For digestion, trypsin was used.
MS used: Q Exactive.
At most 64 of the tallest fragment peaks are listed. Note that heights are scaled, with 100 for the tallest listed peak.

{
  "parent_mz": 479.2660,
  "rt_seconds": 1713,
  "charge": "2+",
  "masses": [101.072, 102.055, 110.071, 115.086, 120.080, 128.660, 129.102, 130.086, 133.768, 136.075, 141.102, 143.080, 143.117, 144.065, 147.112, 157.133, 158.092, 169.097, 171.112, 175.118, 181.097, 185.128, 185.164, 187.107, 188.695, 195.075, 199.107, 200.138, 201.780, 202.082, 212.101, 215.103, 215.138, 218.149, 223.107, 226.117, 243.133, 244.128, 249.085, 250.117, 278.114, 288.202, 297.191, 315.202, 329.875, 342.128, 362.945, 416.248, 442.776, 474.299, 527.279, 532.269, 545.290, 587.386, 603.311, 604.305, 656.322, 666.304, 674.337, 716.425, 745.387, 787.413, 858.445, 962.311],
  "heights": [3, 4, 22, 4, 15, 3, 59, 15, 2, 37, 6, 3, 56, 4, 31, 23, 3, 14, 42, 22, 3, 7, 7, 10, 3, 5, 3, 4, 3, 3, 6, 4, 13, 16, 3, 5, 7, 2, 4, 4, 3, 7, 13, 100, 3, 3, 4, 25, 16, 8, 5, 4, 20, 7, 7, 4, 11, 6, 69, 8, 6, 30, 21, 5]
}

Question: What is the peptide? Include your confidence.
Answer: VAIEETPAK [very strong, 99%]

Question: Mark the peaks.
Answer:
102.055	immonium E
129.102	y1-H2O
130.086	y1-NH3
141.102	internal-PA-CO
143.117	a2
147.112	y1
157.133	internal-AI-CO
169.097	internal-PA
171.112	b2
181.097	internal-TP-H2O
185.128	internal-AI
199.107	internal-TP
200.138	y2-H2O
215.138	internal-IE-CO
218.149	y2
243.133	internal-IE
297.191	y3-H2O
315.202	y3
416.248	y4
527.279	y5-H2O
545.290	y5
656.322	y6-H2O
674.337	y6
787.413	y7
858.445	y8

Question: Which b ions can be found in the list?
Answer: b2.

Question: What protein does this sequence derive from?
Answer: AAA-ATPase-like domain-containing protein (HMPREF9195_01380, A0AA87NM25, Treponema medium), residues 129 to 137.

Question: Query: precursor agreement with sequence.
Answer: The theoretical value, m/z 479.2662, yields a relative error of -0.4 ppm.